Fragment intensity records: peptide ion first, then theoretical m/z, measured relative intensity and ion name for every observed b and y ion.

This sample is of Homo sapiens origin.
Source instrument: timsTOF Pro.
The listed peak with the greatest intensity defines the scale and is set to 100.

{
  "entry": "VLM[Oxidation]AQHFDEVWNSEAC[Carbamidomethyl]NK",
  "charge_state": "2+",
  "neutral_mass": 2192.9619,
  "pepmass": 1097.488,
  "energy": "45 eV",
  "peak_mz": [822.341, 261.156, 696.350, 1087.488, 1186.556, 1008.420, 843.418, 492.223, 958.445, 421.186, 559.291, 708.298, 360.195, 1236.531, 1498.627, 1351.558, 621.266],
  "height": [100, 67, 67, 57, 57, 51, 50, 46, 45, 44, 35, 34, 28, 22, 22, 20, 10],
  "assignment": ["y7", "y2", "b6", "b9", "b10", "y8", "b7", "y4", "b8", "y3", "b5", "y6", "b3", "y10", "y12", "y11", "y5"]
}

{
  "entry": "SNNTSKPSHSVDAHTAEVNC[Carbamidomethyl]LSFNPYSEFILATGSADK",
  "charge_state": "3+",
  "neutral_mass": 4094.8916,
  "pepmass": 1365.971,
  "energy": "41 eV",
  "peak_mz": [1125.514, 882.401, 817.880, 1317.623, 1612.785, 988.956, 649.315, 420.209, 477.225, 210.608],
  "height": [100, 96, 71, 62, 55, 54, 51, 41, 40, 12],
  "assignment": ["b21++", "b17++", "b16++", "y24++", "y15", "b19++", "y7", "y4", "b9++", "y4++"]
}

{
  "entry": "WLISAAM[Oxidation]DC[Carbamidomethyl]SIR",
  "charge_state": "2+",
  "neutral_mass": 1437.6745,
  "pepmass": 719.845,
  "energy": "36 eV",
  "peak_mz": [300.171, 650.293, 642.361, 939.402, 797.328, 413.255, 1026.434, 500.287, 789.396, 375.235, 1064.454, 1139.518, 288.203, 535.266, 868.365, 571.324, 1252.602],
  "height": [100, 99, 94, 72, 65, 61, 54, 50, 43, 42, 41, 40, 37, 37, 37, 35, 9],
  "assignment": ["b2", "y5", "b6", "y8", "y6", "b3", "y9", "b4", "b7", "y3", "b9", "y10", "y2", "y4", "y7", "b5", "y11"]
}

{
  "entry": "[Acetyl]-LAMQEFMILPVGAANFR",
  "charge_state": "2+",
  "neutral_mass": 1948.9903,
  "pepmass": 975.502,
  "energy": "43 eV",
  "peak_mz": [615.281, 762.349, 831.447, 893.390, 635.326, 436.230, 358.180, 944.531, 486.238, 578.305, 507.267, 1119.558, 1006.474, 1057.615, 734.394, 322.187, 1335.724, 1188.656, 1464.767, 1592.825],
  "height": [100, 96, 85, 60, 55, 45, 43, 40, 35, 28, 26, 26, 24, 23, 22, 18, 16, 9, 9, 4],
  "assignment": ["b5", "b6", "y8", "b7", "y6", "y3", "b3", "y9", "b4", "y5", "y4", "b9", "b8", "y10", "y7", "y2", "y12", "y11", "y13", "y14"]
}

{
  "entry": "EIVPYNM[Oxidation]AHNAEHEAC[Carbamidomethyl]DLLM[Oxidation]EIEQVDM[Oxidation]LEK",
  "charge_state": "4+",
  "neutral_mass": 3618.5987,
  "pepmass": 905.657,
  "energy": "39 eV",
  "peak_mz": [863.397, 1112.494, 593.271, 1307.075, 651.302, 342.202, 934.434, 698.820, 1435.625, 243.134, 276.155, 439.718, 625.303, 560.781, 1071.493, 389.239, 878.429, 602.318, 1007.471, 716.361, 1186.011, 750.370, 999.409, 1371.596, 1055.952, 1120.555, 375.689, 536.275, 1185.536, 941.896, 1385.615, 439.255, 1250.532, 1249.598],
  "height": [100, 78, 77, 76, 74, 73, 73, 71, 70, 68, 67, 67, 67, 65, 61, 59, 58, 56, 53, 51, 50, 48, 46, 45, 44, 44, 36, 35, 35, 27, 24, 21, 10, 9],
  "assignment": ["b7", "b19++", "b10++", "b22++", "y5", "b3", "b8", "y11++", "b24++", "b2", "y2", "y7++", "y10++", "y9++", "b9", "y3", "y7", "b5", "y8", "b6", "b20++", "y6", "b17++", "b23++", "b18++", "y9", "y6++", "y4", "b10", "b16++", "b12", "b4", "b21++", "y10"]
}